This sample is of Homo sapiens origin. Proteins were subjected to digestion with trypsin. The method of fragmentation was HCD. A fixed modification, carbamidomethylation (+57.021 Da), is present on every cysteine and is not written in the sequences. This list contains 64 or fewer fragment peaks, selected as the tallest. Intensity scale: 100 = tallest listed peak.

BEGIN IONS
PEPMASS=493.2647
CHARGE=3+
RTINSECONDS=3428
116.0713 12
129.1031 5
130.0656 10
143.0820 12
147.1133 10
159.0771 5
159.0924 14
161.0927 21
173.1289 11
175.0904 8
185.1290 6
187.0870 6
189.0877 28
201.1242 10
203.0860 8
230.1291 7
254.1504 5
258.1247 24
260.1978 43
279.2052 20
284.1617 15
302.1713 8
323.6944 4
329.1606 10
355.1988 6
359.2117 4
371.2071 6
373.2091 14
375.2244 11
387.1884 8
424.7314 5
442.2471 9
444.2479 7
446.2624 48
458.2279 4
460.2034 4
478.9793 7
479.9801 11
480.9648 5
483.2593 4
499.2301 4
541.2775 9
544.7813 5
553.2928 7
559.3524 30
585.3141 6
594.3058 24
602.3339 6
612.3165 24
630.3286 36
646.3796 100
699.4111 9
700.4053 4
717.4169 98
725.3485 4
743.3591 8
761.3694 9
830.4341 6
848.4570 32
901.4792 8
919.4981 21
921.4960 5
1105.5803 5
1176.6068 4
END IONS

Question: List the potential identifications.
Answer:
1. STIAWAMASLADIK: almost certain

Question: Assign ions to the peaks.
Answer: y1-H2O (129.1031) | y1 (147.1133) | internal AS (159.0771) | Imm-W (159.0924) | a2 (161.0927) | internal SL-CO (173.1289) | internal AM-CO (175.0904) | internal IA (185.1290) | b2 (189.0877) | internal SL (201.1242) | internal AM (203.0860) | internal AW-CO (230.1291) | internal AW (258.1247) | y2 (260.1978) | b3-H2O (284.1617) | b3 (302.1713) | y6^2+ (323.6944) | internal AWA (329.1606) | b4-H2O (355.1988) | y7^2+ (359.2117) | internal IAW (371.2071) | b4 (373.2091) | y3 (375.2244) | internal SLAD (387.1884) | y8^2+ (424.7314) | internal IAWA (442.2471) | y4 (446.2624) | internal AWAM (460.2034) | b5-H2O (541.2775) | y10-NH3^2+ (544.7813) | y10^2+ (553.2928) | y5 (559.3524) | a6 (602.3339) | b6-H2O (612.3165) | b6 (630.3286) | y6 (646.3796) | y7-H2O (699.4111) | y7 (717.4169) | b7-H2O (743.3591) | b7 (761.3694) | y8 (848.4570) | y9-H2O (901.4792) | y9 (919.4981) | y10 (1105.5803) | y11 (1176.6068)